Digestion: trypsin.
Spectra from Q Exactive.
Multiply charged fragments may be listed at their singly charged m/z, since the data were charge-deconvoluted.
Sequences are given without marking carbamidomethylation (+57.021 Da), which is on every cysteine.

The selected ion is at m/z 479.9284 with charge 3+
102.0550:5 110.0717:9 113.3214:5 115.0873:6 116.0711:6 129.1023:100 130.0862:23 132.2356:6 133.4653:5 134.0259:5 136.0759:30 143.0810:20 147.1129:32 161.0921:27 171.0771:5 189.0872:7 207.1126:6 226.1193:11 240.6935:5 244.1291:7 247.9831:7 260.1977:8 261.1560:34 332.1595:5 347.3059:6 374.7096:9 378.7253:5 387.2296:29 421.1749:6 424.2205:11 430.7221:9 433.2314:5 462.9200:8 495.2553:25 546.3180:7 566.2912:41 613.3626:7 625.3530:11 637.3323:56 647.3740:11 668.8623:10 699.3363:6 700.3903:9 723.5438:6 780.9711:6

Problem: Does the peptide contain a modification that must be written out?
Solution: None to report.

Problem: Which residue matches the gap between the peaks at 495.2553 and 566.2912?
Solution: The spacing of 71.0359 matches alanine (A), whose residue mass is 71.0371.

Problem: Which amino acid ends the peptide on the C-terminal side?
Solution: Lysine (K).

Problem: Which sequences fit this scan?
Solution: TSKKDQLAAAYNK (0.99)

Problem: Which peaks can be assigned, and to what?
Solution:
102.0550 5 unassigned
110.0717 9 unassigned
113.3214 5 unassigned
115.0873 6 int(AA-28)
116.0711 6 unassigned
129.1023 100 y1-18
130.0862 23 y1-17
132.2356 6 unassigned
133.4653 5 unassigned
134.0259 5 unassigned
136.0759 30 immonium Y
143.0810 20 int(AA)
147.1129 32 y1
161.0921 27 a2
171.0771 5 b2-18
189.0872 7 b2
207.1126 6 unassigned
226.1193 11 unassigned
240.6935 5 unassigned
244.1291 7 y2-17
247.9831 7 unassigned
260.1977 8 unassigned
261.1560 34 y2
332.1595 5 unassigned
347.3059 6 unassigned
374.7096 9 unassigned
378.7253 5 unassigned
387.2296 29 unassigned
421.1749 6 unassigned
424.2205 11 y3
430.7221 9 unassigned
433.2314 5 unassigned
462.9200 8 unassigned
495.2553 25 y4
546.3180 7 unassigned
566.2912 41 y5
613.3626 7 unassigned
625.3530 11 y11(2+)
637.3323 56 y6
647.3740 11 unassigned
668.8623 10 y12(2+)
699.3363 6 unassigned
700.3903 9 unassigned
723.5438 6 unassigned
780.9711 6 unassigned

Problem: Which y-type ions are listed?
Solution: y1, y2, y3, y4, y5, y6, y11 and y12.

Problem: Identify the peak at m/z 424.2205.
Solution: The m/z 424.2205 peak is y3, meaning the last 3 residues (YNK), charge 1+.

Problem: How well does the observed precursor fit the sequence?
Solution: The calculated m/z is 479.9281, so the error is +0.7 ppm.